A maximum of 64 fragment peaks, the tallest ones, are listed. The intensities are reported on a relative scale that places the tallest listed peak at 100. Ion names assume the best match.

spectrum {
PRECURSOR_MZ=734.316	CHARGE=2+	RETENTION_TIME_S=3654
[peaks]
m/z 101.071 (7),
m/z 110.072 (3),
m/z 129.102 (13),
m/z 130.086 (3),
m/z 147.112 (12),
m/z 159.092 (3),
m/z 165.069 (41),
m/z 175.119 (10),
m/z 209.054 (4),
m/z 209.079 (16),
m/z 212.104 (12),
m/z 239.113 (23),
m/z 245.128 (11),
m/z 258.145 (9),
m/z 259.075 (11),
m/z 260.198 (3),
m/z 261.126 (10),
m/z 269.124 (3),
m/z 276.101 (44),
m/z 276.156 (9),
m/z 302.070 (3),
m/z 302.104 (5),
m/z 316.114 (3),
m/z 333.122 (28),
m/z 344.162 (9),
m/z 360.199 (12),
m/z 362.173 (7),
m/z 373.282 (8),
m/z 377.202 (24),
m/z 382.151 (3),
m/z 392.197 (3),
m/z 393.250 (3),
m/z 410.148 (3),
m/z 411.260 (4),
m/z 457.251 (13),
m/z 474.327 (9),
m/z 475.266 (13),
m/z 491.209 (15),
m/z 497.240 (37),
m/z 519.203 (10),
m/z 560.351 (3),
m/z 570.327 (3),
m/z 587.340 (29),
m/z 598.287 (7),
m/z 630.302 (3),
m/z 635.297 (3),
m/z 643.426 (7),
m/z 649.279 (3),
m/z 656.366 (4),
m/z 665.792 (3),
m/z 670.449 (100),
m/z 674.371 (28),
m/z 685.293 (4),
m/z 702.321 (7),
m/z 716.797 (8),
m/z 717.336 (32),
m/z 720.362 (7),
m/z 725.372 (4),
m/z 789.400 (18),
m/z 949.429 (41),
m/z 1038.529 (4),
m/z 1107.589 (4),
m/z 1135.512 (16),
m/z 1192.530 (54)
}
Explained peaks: {"y1": 147.112, "y2": 276.156, "y3": 377.202, "y5": 587.340, "y6": 674.371, "y7": 789.400, "y8": 949.429, "y9": 1135.512, "y10": 1192.530, "b2": 276.101, "b3": 333.122, "b4": 519.203, "y1-H2O": 129.102, "y1-NH3": 130.086, "y2-H2O": 258.145, "y6-H2O": 656.366, "b2-CH4SO": 212.104, "b2-NH3": 259.075, "b3-CH4SO": 269.124, "a4": 491.209, "parent-CH4SO++": 702.321, "imm Q": 101.071, "imm W": 159.092}
Putative peptide: M(ox)QGWC(cam)DSPLTEK (confidence 99%)
Mods: oxidation on M1 and carbamidomethylation on C5 | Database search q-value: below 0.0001 | Source protein: Histidine phosphatase family protein (BSQ49_01085, A0A3Q8CC22) | Location: 21-32 | Neutral mass: 1466.617 Da

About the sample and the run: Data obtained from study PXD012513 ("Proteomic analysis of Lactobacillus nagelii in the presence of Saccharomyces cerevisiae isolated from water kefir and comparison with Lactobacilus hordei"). Experimental condition: organism: Liquorilactobacillus hordei; strain: TMW 1.1822; material: whole culture cells; treatment: none (single culture); time: 10 hour; medium: water kefir medium. Digestion: trypsin. How were the spectra acquired? On Q Exactive HF, using HCD.